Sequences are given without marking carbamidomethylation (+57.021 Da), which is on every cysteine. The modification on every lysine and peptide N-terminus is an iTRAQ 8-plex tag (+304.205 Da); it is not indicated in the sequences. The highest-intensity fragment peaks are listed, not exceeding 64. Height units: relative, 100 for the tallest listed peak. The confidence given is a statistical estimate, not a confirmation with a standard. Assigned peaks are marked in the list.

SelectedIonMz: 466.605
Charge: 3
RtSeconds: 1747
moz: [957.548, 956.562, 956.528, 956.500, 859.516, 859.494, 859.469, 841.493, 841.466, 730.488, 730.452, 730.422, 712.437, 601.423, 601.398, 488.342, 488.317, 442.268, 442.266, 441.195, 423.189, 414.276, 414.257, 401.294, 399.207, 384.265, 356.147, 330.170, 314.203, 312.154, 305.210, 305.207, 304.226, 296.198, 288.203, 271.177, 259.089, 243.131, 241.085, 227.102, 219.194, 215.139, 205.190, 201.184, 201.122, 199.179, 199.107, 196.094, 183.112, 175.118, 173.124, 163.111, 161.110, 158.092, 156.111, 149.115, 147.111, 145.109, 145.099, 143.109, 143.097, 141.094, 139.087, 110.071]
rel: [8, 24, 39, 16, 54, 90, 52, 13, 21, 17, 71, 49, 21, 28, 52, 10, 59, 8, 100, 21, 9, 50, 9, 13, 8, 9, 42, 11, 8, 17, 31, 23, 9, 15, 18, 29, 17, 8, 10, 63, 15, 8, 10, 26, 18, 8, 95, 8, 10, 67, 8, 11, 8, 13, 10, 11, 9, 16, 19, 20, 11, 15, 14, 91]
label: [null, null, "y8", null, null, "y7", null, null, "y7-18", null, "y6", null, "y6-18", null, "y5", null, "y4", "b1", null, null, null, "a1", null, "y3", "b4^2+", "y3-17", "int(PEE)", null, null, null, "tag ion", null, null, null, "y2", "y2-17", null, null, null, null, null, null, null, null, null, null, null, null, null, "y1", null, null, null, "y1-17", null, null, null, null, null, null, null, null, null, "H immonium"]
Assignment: HPEELSLLR (confident)
PTMs: only the fixed ones
Chemical formula: C55[13C]7H104N17[15N]O18
Calculated mass: 1396.7981 Da
Matched intensity: 44%
Bonds covered: 8 of 8
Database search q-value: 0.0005
Protein match: PH domain-containing protein (FERMT3, A0ABI8AMF2)
Organism: Felis catus
Order taken from the database: none

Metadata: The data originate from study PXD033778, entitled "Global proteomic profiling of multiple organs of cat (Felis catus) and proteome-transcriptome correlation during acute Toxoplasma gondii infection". Material from Felis catus was analysed. Tissue lysed in urea/thiourea, trypsin digestion, 8-plex iTRAQ labelling, SCX into 20 fractions, nanoLC on C18, TripleTOF 5600 data-dependent acquisition. Cleaved with trypsin. What were the spectra measured on? TripleTOF 5600.